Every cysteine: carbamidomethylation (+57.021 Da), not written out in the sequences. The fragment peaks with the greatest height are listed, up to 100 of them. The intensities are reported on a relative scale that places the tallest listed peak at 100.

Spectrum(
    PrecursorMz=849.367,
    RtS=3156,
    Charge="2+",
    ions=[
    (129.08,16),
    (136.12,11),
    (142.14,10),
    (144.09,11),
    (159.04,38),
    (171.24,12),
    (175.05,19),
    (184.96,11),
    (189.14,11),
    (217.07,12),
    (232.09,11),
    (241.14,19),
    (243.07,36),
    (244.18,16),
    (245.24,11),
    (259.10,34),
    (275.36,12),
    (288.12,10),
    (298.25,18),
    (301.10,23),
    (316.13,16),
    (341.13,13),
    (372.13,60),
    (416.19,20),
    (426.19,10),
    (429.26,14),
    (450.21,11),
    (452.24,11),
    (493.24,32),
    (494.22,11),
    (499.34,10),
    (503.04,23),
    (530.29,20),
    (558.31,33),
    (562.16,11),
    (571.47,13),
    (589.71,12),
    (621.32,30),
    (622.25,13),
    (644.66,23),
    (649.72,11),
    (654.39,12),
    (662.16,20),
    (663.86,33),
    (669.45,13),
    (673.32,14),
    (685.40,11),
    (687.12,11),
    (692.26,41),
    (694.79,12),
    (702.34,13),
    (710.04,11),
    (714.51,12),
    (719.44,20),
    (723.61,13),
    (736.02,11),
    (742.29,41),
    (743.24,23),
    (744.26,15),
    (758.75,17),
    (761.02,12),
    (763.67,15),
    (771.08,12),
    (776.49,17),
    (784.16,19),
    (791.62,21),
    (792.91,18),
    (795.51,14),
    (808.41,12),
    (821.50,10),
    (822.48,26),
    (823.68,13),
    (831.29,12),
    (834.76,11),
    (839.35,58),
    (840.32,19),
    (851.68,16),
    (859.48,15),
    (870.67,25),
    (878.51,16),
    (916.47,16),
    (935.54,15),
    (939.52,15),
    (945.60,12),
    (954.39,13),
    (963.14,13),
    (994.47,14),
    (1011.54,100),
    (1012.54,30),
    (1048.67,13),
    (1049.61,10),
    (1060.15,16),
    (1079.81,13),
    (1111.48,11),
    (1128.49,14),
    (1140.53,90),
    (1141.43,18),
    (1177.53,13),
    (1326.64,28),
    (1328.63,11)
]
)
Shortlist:
1. (ac)-AEEWEGDFAKSCAR, very strong
Mods: acetylation on the N-terminus
Chemical formula: C72H104N20O26S
Calculated mass: 1696.7151 Da
Intensity explained: 40%
Bonds covered: 11 of 13
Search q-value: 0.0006
Precursor neutral mass: 1696.719 Da
Residues whose order the peaks leave open: S11-A13
Ions assigned: 159.04 (W immonium), 175.05 (y1), 243.07 (b2), 372.13 (b3), 493.24 (y4), 494.22 (y4 isotope), 530.29 (a4), 558.31 (b4), 621.32 (y5), 622.25 (y5 isotope), 663.86 (y11++), 687.12 (b5), 692.26 (y6), 744.26 (b6), 792.91 (y13++), 839.35 (y7), 954.39 (y8), 994.47 (y9-NH3), 1011.54 (y9), 1012.54 (y9 isotope), 1140.53 (y10), 1141.43 (y10 isotope), 1326.64 (y11)

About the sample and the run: This one is from Sus scrofa domesticus. Recorded for this sample: strain: Duroc; material: seminal plasma extracellular vesicles; method: nano-LC C18, Orbitrap Fusion Lumos, positive mode, data-dependent acquisition. The protein sample was treated with trypsin for digestion. Fragmentation = HCD. The fragment scans are low resolution (about ±0.5 m/z).